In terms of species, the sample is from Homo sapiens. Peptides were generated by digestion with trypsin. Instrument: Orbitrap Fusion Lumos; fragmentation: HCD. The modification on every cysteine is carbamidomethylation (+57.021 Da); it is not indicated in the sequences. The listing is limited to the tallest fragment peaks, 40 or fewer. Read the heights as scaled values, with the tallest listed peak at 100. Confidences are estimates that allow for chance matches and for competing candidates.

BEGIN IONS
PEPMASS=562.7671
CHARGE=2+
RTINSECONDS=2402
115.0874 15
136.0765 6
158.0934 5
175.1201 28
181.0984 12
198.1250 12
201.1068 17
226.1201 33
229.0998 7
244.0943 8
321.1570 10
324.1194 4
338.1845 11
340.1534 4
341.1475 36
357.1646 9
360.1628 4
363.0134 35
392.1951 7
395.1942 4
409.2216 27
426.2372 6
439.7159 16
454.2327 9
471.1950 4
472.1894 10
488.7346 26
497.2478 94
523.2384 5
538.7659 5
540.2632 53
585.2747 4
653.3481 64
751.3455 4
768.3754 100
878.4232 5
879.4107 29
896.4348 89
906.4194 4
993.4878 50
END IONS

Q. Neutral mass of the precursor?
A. (m/z − 1.00728) × 2 = 1123.520 Da.

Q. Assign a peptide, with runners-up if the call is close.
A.
#1 MPQDIMAYR (99%)

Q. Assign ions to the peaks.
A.
ion	m/z
y1	175.1201
y2	338.1845
y3	409.2216
y4	540.2632
y5	653.3481
y6	768.3754
y7	896.4348
y8	993.4878
y8^2	497.2478
b2	229.0998
b3	357.1646
b4	472.1894
b5	585.2747
y1-17	158.0934
y2-17	321.1570
y3-17	392.1951
y4-17	523.2384
y6-17	751.3455
y7-18	878.4232
y7-17	879.4107
y7-18^2	439.7159
y8-17^2	488.7346
a2	201.1068
internal-PQ-28	198.1250
internal-PQ	226.1201
internal-QD	244.0943
internal-PQD	341.1475
internal-DIM	360.1628
internal-PQDI	454.2327
immonium Y	136.0765

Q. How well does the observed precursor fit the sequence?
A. Error in ppm: +3.7 (calculated m/z 562.7650).

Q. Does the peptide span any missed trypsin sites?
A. Count: 0.

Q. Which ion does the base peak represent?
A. The ion observed at m/z 768.3754 is y6. It represents the last 6 residues (DIMAYR), charge 1+.

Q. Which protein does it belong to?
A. B-cell lymphoma 6 protein (BCL6, P41182), residues 150 to 158.